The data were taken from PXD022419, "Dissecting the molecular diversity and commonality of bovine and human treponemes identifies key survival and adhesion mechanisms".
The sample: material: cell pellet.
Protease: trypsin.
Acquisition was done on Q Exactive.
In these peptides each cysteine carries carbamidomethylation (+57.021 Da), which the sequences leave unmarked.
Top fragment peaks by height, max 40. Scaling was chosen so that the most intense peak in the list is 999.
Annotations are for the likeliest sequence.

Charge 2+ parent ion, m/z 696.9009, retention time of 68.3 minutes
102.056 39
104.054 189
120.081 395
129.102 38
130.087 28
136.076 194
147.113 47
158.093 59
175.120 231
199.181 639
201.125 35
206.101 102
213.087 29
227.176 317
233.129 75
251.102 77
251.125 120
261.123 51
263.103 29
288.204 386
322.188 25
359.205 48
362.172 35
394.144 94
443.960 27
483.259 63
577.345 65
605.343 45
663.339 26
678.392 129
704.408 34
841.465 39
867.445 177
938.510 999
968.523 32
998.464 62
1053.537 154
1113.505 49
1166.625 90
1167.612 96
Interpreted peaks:
120.081	imm(F)
136.076	imm(Y)
158.093	y1-17
175.120	y1
199.181	a2
213.087	internal-DP
227.176	b2
233.129	internal-PY-28
261.123	internal-PY
322.188	y2
362.172	internal-PYT
577.345	y5
678.392	y6
841.465	y7
938.510	y8
1053.537	y9
1166.625	y10
Interpretation: IILDPYTAAIFR (99%)
Chemical formula: C67H105N15O17; Calculated mass: 1391.7813 Da; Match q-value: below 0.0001; Residues the ladder does not order: A8-I10
Probably mixed in: DYFTYVFVPSR, 2+, precursor 697.35. Ions: y3 359.205, y5 605.343, y6 704.408, y8 968.523